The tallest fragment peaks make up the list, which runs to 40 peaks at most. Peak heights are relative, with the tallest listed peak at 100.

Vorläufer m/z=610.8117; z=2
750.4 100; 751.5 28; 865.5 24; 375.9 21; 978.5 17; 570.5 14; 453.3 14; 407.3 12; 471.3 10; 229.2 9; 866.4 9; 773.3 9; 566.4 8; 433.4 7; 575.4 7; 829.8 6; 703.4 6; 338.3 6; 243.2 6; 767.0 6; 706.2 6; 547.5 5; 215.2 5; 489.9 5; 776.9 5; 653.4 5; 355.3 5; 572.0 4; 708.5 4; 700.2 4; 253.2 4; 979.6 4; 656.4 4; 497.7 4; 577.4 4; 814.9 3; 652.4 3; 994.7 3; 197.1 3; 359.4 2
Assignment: EILDPSYQQK (0.99)
Modifications: none | Calculated monoisotopic mass: 1219.6085 Da | Precursor mass error: +0.3 ppm | Explained intensity: 67% | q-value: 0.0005 | Protein match: Cation channel sperm-associated protein 2 (Catsper2, A2ARP9) | Position in protein: 44-53 | Taxon: Mus musculus | Precursor neutral mass: 1219.609 Da | Order not shown by the fragments: E1-I2, Y7-K10
Peak identities:
  215.2 a2
  243.2 b2
  338.3 b3-H2O
  375.9 y6^2
  433.4 y7^2
  453.3 b4-H2O
  471.3 b4
  489.9 y8^2
  566.4 y4
  653.4 y5
  750.4 y6
  751.5 y6+i
  865.5 y7
  866.4 y7+i
  978.5 y8
  979.6 y8+i

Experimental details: In terms of species, the sample is from Mus musculus. Conditions of this sample: material: testis; treatment: anti-ASB1 immunoprecipitation; extract: immunoprecipitate, in-gel tryptic digest. Digest: trypsin. Measurements were performed with LTQ Orbitrap Velos as the instrument. The fragment scans are low resolution (about ±0.5 m/z).